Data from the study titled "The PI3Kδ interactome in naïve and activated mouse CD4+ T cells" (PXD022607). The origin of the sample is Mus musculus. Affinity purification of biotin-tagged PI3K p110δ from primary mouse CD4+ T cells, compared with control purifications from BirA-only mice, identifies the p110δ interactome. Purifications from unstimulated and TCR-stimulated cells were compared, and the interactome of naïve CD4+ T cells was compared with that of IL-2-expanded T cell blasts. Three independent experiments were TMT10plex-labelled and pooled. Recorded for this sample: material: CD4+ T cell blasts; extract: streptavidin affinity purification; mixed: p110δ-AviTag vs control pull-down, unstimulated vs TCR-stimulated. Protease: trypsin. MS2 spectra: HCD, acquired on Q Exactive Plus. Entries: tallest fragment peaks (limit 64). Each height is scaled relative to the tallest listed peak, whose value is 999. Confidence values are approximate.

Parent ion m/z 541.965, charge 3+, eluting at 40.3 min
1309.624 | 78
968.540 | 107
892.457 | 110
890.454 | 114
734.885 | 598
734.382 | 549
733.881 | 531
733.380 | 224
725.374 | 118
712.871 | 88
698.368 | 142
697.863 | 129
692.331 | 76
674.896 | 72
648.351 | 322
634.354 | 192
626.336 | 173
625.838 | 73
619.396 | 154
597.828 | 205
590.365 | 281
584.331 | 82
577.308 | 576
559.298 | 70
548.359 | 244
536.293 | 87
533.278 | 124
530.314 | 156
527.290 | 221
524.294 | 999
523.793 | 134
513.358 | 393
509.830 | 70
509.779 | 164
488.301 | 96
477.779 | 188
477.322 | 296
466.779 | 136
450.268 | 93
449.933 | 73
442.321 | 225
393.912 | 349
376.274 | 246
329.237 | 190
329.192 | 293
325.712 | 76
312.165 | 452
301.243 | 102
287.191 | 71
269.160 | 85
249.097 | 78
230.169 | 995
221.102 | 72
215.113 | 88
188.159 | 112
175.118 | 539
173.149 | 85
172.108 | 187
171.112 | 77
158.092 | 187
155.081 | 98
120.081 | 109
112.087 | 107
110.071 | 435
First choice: [+229.1629]-GSSNK[+229.1629]DFTPGR
Assignment confidence: confident, 99%
PTMs: a TMT 6/10/11-plex tag on the N-terminus and a TMT 6/10/11-plex tag on K5 | Chemical formula: C64[13C]8H116N18[15N]2O22 | Monoisotopic mass: 1622.8782 Da | Intensity explained: 39% | Bond coverage: 7 of 10 | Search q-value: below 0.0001 | Protein: E3 ubiquitin-protein ligase RBBP6 (Rbbp6, P97868) | Location: 1462-1472 | Species: Mus musculus | Residues whose order the peaks leave open: S3-K5, P9-G10
Fragment annotation:
  524.29 b(6)++
  230.17 whole tag
  577.31 y(5)
  175.12 y(1)
  312.17 y(3)-NH3
  648.35 b(8)++
  329.19 y(3)
  597.83 b(7)++
  158.09 y(1)-NH3
  466.78 b(5)++
  120.08 imm(F)
  112.09 imm(R-NH3)
  215.11 y(2)-NH3
  536.29 precursor-NH3+++
  692.33 y(6)
  625.84 y(9)++
  287.19 b(1)
  559.30 y(5)-H2O